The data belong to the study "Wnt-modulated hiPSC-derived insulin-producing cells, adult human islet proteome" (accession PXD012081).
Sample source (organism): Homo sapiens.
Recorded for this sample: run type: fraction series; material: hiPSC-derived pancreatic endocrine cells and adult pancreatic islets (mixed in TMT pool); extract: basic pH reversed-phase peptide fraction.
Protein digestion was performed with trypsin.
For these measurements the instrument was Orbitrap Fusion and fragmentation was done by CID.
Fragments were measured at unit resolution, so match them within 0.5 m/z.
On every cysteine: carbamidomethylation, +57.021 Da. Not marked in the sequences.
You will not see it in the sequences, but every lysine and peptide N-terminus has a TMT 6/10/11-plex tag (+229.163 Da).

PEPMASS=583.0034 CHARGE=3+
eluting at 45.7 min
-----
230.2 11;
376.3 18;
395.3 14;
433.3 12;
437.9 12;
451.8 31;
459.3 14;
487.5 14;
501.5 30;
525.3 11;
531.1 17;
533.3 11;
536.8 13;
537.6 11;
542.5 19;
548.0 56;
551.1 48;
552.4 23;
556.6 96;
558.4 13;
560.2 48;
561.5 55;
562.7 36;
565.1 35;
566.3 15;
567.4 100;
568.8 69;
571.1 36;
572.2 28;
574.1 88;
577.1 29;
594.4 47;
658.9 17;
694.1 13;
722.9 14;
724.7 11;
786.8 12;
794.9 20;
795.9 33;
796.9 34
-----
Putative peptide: KMALVADEQQR
Estimated probability: 99%
Elemental formula: C69[13C]8H133N19[15N]2O22S
Share of listed intensity explained: 20%
Backbone bonds with an ion: 7 of 10
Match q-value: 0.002
From protein: AT-rich interactive domain-containing protein 3A (ARID3A, Q99856)
Residues: 462-472
Precursor neutral mass: 1745.988 Da
Matched peaks:
| m/z | ion |
|---|---|
| 395.3 | b3^2 |
| 451.8 | b4^2 |
| 501.5 | b5^2 |
| 536.8 | b6^2 |
| 560.2 | y4 |
| 577.1 | prec-H2O^3 |
| 594.4 | b7^2 |
| 658.9 | b8^2 |
| 722.9 | b9^2 |